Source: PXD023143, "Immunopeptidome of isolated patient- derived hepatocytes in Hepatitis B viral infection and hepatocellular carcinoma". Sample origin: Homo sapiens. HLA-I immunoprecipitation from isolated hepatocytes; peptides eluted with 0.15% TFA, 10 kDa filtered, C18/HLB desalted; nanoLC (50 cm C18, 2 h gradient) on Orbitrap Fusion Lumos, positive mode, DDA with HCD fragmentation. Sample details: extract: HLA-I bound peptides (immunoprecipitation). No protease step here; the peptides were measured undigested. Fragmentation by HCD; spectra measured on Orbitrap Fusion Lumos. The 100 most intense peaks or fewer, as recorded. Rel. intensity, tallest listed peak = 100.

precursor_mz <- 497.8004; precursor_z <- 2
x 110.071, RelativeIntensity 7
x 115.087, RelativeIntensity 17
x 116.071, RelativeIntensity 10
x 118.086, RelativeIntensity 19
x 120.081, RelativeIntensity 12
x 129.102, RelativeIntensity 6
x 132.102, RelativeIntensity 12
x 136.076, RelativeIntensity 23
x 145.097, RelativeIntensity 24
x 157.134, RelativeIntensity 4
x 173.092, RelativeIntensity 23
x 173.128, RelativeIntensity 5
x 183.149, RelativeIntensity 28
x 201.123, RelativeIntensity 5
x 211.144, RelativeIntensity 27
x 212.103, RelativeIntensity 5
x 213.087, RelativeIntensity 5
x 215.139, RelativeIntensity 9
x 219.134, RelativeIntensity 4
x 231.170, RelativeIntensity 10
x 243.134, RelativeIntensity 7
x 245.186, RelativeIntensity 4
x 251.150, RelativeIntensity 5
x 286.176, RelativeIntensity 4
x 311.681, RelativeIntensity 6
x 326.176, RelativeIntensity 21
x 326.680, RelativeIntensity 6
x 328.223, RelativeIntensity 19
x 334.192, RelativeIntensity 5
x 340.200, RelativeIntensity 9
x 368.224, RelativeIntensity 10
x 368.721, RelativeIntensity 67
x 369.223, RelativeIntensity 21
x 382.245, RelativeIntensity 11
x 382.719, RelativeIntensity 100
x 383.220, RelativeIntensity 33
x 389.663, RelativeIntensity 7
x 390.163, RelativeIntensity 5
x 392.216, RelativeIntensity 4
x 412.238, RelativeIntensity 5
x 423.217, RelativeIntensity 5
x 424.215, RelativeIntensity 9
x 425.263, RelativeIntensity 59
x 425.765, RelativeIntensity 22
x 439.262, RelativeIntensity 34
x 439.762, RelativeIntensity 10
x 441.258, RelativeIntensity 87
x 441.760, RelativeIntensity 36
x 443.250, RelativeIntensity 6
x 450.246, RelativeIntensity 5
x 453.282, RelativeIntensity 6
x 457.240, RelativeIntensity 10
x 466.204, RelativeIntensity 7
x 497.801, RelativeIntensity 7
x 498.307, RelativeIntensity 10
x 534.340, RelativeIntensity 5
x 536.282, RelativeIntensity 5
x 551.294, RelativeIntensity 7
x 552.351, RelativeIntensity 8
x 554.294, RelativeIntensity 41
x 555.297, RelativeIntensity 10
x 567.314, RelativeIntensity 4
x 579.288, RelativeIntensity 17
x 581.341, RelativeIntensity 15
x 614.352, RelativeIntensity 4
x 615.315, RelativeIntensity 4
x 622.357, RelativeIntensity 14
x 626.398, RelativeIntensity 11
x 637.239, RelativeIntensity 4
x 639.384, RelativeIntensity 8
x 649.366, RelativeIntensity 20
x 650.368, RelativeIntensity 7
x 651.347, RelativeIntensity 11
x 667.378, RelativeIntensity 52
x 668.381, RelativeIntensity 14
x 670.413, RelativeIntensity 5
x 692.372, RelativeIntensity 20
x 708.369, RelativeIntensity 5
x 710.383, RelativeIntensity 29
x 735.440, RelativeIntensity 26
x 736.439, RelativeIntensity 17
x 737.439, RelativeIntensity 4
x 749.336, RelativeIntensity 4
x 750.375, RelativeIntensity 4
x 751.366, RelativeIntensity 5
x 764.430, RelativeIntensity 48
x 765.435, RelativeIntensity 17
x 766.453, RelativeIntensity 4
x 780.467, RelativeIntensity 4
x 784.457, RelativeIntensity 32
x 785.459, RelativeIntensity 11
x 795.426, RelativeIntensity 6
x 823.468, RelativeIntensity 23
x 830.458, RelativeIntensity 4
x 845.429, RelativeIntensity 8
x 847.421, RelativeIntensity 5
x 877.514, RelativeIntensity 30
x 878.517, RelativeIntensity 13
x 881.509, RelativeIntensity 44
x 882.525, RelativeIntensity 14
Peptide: LPNKVDPLV (high)
Mods: none; Calculated monoisotopic mass: 993.5859 Da; Mass error: +0.4 ppm; Share of listed intensity explained: 55%; Cleavages seen: 8 of 8; Taxon: Homo sapiens; Neutral mass: 993.586 Da; Order not shown by the fragments: none
What each peak is:
- y1, 118.09
- a2, 183.15
- b2, 211.14
- PN internal, 212.10
- DP internal, 213.09
- y2, 231.17
- y3, 328.22
- b6(2+), 334.19
- PNK internal, 340.20
- b7(2+), 382.72
- b7(2+)+i, 383.22
- b8(2+), 439.26
- b8(2+)+i, 439.76
- y8(2+), 441.26
- y8(2+)+i, 441.76
- y4, 443.25
- b4, 453.28
- NKVD internal, 457.24
- precursor(2+), 497.80
- b5-H2O, 534.34
- b5, 552.35
- PNKVD internal, 554.29
- PNKVD internal+i, 555.30
- a6, 639.38
- b6-H2O, 649.37
- b6-H2O+i, 650.37
- PNKVDP internal, 651.35
- b6, 667.38
- b6+i, 668.38
- y6, 670.41
- a7, 736.44
- a7+i, 737.44
- b7, 764.43
- b7+i, 765.44
- y7-H2O, 766.45
- y7, 784.46
- y7+i, 785.46
- b8, 877.51
- b8+i, 878.52
- y8, 881.51